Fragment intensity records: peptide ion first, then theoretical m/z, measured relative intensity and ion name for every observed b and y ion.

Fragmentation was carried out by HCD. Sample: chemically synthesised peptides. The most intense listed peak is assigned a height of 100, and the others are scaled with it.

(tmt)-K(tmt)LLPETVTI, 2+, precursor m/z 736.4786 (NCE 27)
233.150,16 [y2]
332.218,2 [y3]
455.828,2 [b4^2]
520.349,13 [b5^2]
570.873,36 [b6^2]
587.428,3 [b1]
620.407,100 [b7^2]
659.361,11 [y6]
670.931,80 [b8^2]
700.512,4 [b2]
772.445,1 [y7]
813.596,20 [b3]
1039.692,3 [b5]
1140.739,4 [b6]
1239.808,5 [b7]

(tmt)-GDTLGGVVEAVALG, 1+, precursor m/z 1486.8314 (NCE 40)
287.192,11 [b1]
402.219,81 [b2]
503.266,52 [b3]
616.350,27 [b4]
673.372,40 [b5]
730.393,100 [b6]
829.462,47 [b7]
928.530,28 [b8]
1057.573,34 [b9]
1128.610,9 [b10]

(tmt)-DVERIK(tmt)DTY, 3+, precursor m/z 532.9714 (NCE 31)
345.197,33 [b1]
512.803,33 [y6^2]
573.308,33 [b3]
626.859,100 [y8^2]

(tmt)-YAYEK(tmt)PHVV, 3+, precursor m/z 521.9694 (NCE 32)
217.155,6 [y2]
354.214,3 [y3]
393.234,1 [b1]
404.766,2 [y5^2]
451.266,8 [y4]
464.271,5 [b2]
557.321,100 [b5^2]
605.847,13 [b6^2]
627.334,4 [b3]
674.377,33 [b7^2]
756.377,5 [b4]

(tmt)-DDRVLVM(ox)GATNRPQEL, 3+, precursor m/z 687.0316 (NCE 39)
132.102,15 [y1]
308.666,99 [b3^2]
345.197,100 [b1]
358.200,26 [b4^2]
414.742,66 [b5^2]
460.224,49 [b2]
464.277,24 [b6^2]
486.256,34 [y4]
537.794,11 [b7^2]
566.305,12 [b8^2]
601.824,15 [b9^2]
616.325,9 [b3]
642.357,13 [y5]
652.348,11 [b10^2]
709.369,7 [b11^2]
756.400,28 [y6]
857.448,28 [y7]
857.949,6 [y15^2]
928.485,12 [y8]
985.506,56 [y9]